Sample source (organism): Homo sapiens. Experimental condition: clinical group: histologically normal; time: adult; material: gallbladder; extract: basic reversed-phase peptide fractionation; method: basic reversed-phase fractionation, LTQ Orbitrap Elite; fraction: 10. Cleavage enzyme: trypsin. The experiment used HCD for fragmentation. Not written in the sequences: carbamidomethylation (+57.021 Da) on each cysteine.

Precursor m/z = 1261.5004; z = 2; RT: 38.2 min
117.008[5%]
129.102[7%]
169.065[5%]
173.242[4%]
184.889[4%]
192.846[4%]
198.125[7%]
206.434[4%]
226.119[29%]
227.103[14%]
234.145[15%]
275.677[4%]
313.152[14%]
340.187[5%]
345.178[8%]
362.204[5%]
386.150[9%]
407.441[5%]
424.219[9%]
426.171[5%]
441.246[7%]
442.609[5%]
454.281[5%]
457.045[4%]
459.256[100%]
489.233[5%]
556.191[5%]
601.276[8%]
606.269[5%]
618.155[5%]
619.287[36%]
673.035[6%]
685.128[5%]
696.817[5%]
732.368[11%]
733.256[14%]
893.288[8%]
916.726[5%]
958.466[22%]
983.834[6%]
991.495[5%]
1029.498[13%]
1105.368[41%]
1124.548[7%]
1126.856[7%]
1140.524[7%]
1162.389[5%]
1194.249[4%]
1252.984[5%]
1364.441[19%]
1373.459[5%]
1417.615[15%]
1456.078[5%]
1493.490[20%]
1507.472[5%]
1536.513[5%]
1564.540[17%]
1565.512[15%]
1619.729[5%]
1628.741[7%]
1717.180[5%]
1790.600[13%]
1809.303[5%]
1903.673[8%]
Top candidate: CDGERDCPDGSDEAPEICPQSK
ID confidence: 99%
Close rivals: nothing close
Calculated monoisotopic mass: 2520.9792 Da | Explained intensity: 67% | Source protein: Prolow-density lipoprotein receptor-related protein 1 (LRP1, Q07954) | Taxon: Homo sapiens | Precursor neutral mass: 2520.986 Da | Stretches of unproven order: C1-D6, P8-D9, S11-D12, P15-E16, S21-K22
Fragment assignments: y1-H2O (129.102), int(PQ-CO) (198.125), int(PQ) (226.119), int(PE) (227.103), y2 (234.145), int(PQS) (313.152), int(PEI) (340.187), y3-NH3 (345.178), y3 (362.204), int(CPQ) (386.150), y4-H2O (441.246), y4 (459.256), y5-H2O (601.276), y5 (619.287), y6 (732.368), b6 (733.256), b7 (893.288), y8 (958.466), y9 (1029.498), b9 (1105.368), b10 (1162.389), prec-NH3^2+ (1252.984), b12 (1364.441), y13 (1417.615), b13 (1493.490), b14 (1564.540)